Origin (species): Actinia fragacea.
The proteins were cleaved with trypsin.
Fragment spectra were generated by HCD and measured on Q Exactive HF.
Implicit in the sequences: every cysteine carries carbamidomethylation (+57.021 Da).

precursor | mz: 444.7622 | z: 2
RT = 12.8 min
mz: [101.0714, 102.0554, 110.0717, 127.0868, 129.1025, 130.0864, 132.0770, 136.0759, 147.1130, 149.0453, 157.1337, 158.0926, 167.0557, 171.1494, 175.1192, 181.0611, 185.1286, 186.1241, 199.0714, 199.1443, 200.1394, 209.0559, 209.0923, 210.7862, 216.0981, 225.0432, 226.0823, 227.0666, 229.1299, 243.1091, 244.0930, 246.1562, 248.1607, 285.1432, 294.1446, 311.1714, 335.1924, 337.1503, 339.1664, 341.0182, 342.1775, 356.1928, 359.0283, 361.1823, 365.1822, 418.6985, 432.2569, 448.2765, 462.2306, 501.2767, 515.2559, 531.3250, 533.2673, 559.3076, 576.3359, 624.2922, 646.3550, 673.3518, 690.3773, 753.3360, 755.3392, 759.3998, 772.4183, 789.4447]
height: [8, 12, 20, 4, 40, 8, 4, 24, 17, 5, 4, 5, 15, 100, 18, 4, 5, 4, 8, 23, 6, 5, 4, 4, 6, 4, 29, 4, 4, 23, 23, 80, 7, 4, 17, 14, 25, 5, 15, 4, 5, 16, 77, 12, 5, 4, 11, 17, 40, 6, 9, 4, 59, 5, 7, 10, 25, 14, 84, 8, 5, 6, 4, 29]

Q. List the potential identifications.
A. VVNQLSTK
Conf.: very high

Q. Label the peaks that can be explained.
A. {"101.0714": "imm(Q)", "129.1025": "y1-H2O", "130.0864": "y1-NH3", "147.1130": "y1", "171.1494": "a2", "199.1443": "b2", "248.1607": "y2", "335.1924": "y3", "342.1775": "internal VNQ", "356.1928": "internal NQL", "448.2765": "y4", "559.3076": "y5-NH3", "576.3359": "y5", "673.3518": "y6-NH3", "690.3773": "y6", "772.4183": "y7-NH3", "789.4447": "y7"}